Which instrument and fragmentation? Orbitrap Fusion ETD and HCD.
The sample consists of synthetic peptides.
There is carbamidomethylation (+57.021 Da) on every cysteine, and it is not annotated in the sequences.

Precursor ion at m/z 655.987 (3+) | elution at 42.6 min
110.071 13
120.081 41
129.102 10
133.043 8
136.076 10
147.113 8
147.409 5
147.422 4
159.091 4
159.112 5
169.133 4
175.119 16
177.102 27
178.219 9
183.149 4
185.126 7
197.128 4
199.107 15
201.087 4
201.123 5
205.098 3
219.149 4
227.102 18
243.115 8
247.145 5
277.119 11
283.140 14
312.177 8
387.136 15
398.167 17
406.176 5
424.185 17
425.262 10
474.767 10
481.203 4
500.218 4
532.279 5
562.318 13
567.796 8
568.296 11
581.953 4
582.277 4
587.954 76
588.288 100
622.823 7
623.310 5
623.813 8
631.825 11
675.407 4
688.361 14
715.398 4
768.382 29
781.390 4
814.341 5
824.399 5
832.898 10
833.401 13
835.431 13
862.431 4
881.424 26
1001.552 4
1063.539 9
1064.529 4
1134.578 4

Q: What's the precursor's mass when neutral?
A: Neutral mass: 1964.939 Da; formula: (m/z − 1.00728) × 3.

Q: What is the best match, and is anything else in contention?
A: GFPECLQADICLHLHR
Assignment confidence: 99%

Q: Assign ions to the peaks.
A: 110.071 is imm(H) | 120.081 is imm(F) | 133.043 is imm(C(cam)) | 175.119 is y1 | 177.102 is a2 | 205.098 is b2 | 312.177 is y2 | 387.136 is PEC internal | 425.262 is y3 | 474.767 is y7²⁺ | 500.218 is PECL internal | 532.279 is y8²⁺ | 562.318 is y4 | 567.796 is y9²⁺ | 568.296 is y9²⁺ iso1 | 587.954 is y14³⁺ | 588.288 is y14³⁺ iso1 | 622.823 is y10-H2O²⁺ | 623.310 is y10-NH3²⁺ | 631.825 is y10²⁺ | 675.407 is y5 | 688.361 is y11²⁺ | 768.382 is y12²⁺ | 814.341 is b7-H2O | 824.399 is y13-NH3²⁺ | 832.898 is y13²⁺ | 833.401 is y13²⁺ iso1 | 835.431 is y6 | 881.424 is y14²⁺ | 1063.539 is y8 | 1064.529 is y8 iso1 | 1134.578 is y9